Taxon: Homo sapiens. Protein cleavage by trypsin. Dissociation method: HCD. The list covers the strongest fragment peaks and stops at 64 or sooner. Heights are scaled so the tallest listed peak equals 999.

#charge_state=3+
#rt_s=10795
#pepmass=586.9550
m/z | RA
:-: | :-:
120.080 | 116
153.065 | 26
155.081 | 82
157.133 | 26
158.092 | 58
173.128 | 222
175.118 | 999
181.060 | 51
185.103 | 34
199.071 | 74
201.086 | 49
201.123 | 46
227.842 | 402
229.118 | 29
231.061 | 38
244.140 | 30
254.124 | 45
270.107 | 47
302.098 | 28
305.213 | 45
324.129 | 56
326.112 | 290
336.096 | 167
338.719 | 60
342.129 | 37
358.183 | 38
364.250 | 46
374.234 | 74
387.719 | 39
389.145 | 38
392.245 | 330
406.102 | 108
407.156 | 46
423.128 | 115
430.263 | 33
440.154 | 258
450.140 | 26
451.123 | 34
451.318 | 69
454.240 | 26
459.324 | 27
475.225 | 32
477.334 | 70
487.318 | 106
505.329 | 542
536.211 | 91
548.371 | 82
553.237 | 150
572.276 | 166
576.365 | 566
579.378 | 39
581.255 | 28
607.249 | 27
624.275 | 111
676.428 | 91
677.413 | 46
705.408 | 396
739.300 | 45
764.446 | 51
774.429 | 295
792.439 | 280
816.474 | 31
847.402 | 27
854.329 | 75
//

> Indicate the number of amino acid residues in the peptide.
The peptide has 13 residues.

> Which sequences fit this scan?
(+304.21)-SLAESIDDALNC(+47.98)R
Probability correct: 0.90
Also possible: none in contention

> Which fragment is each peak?
y1-NH3 = 158.092, internal SI-CO = 173.128, y1 = 175.118, internal AE = 201.086, internal SI = 201.123, internal ID = 229.118, internal DD = 231.061, internal DDA = 302.098, tag ion = 305.213, y2 = 326.112, a1 = 364.250, b1 = 392.245, y3-NH3 = 423.128, y3 = 440.154, a2 = 477.334, b2-H2O = 487.318, b2 = 505.329, y4-NH3 = 536.211, a3 = 548.371, y4 = 553.237, b3 = 576.365, y5-NH3 = 607.249, y5 = 624.275, a4 = 677.413, b4 = 705.408, y6 = 739.300, a5 = 764.446, b5-H2O = 774.429, b5 = 792.439, y7 = 854.329

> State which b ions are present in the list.
b1, b2, b3, b4 and b5.

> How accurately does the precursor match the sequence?
The expected m/z is 586.9548, making the error +0.3 ppm.

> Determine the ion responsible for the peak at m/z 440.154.
Identity of m/z 440.154: y3 - the last 3 residues (NCR), charge 1+.

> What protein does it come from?
IQ motif and SEC7 domain-containing protein 1 (IQSEC1, Q6DN90), residues 249 to 261.